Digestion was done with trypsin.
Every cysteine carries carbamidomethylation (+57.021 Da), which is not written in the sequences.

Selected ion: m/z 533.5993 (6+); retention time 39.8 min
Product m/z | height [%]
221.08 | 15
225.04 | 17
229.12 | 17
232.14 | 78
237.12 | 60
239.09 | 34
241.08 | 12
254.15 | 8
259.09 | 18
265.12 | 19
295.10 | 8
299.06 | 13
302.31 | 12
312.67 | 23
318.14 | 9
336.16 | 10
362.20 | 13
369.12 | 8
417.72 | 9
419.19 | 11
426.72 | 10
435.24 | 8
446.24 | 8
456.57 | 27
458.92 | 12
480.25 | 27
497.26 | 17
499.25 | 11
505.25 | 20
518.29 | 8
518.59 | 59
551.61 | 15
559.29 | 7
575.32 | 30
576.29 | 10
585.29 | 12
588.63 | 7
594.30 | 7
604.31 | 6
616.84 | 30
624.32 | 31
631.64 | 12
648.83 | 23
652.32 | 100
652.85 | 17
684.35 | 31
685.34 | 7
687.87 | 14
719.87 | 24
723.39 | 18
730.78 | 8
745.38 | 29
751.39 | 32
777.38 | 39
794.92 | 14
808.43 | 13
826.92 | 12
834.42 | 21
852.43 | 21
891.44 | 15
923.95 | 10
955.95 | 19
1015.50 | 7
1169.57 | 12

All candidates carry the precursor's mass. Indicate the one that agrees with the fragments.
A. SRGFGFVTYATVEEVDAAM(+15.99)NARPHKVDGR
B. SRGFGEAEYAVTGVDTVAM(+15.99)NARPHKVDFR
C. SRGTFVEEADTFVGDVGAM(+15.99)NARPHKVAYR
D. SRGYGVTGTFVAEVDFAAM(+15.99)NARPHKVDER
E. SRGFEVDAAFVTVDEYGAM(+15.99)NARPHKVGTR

A. Number of matched b and y ions: 23 for A, 2 for B, 1 for C, 1 for D and 0 for E.

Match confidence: 99%
What each peak is: 652.32 is b6, 232.14 is y2, 237.12 is int. TY-CO, 518.59 is y14+++, 777.38 is y14++, 751.39 is b7, 684.35 is y12++, 624.32 is a6, 575.32 is y10++, 616.84 is y11-CH4SO++, 745.38 is y14-CH4SO++, 480.25 is y13+++, 456.57 is y12+++, 719.87 is y13++, 648.83 is y11++, 852.43 is b8, 834.42 is b8-H2O, 505.25 is b5, 955.95 is y17++, 265.12 is int. TY, 259.09 is int. EE, 723.39 is a7, 229.12 is int. VE, 891.44 is y16++, 551.61 is y15+++, 687.87 is y13-CH4SO++, 794.92 is y15-CH4SO++, 808.43 is y7, 826.92 is y15++, 1169.57 is b11-H2O, 585.29 is b11-H2O++, 241.08 is int. EE-H2O, 499.25 is b9-H2O++, 336.16 is int. TYA, 426.72 is b8++, 318.14 is b6-NH3++, 417.72 is b8-H2O++, 446.24 is y4, 518.29 is y9++, 1015.50 is b9, 594.30 is b11++